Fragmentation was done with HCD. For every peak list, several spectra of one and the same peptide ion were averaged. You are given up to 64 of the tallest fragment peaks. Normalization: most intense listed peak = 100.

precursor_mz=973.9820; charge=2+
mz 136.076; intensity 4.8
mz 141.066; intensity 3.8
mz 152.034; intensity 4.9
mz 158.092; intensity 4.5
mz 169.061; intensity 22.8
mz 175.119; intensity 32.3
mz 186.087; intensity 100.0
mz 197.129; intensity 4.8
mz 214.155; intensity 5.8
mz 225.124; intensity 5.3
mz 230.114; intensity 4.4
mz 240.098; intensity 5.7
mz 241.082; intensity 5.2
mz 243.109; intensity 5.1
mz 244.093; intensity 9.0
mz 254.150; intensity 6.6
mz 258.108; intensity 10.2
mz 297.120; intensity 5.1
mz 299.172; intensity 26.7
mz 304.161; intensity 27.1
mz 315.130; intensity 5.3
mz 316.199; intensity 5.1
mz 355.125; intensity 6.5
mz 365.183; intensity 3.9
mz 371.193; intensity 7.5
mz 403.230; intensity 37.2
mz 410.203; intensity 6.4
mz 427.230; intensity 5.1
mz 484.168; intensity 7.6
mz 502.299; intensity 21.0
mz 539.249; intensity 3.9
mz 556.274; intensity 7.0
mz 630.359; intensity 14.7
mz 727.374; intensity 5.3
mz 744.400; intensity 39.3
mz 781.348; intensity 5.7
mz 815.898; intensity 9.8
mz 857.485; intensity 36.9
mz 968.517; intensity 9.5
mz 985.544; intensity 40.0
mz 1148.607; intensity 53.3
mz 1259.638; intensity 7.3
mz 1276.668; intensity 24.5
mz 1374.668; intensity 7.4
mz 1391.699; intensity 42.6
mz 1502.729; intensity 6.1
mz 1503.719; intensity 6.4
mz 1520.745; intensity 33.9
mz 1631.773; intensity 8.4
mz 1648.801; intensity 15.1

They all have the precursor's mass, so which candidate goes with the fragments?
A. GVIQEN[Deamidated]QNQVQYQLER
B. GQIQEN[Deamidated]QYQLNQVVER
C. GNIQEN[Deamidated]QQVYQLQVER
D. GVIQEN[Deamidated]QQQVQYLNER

Choice B, GQIQEN[Deamidated]QYQLNQVVER.

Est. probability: 99%
Fragment matches: immonium Y at 136.076, a2 at 158.092, b2-NH3 at 169.061, y1 at 175.119, b2 at 186.087, int(QE-CO) at 230.114, int(QE-H2O) at 240.098, int(NQ) at 243.109, int(N[Deamidated]Q) at 244.093, int(QE) at 258.108, b3 at 299.172, y2 at 304.161, int(IQE) at 371.193, y3 at 403.230, b4-NH3 at 410.203, b4 at 427.230, y4 at 502.299, b5-NH3 at 539.249, b5 at 556.274, y5 at 630.359, y6-NH3 at 727.374, y6 at 744.400, b7-H2O at 781.348, y13-H2O++ at 815.898, y7 at 857.485, y8-NH3 at 968.517, y8 at 985.544, y9 at 1148.607, y10-NH3 at 1259.638, y10 at 1276.668, y11-NH3 at 1374.668, y11 at 1391.699, y12-H2O at 1502.729, y12-NH3 at 1503.719, y12 at 1520.745, y13-NH3 at 1631.773, y13 at 1648.801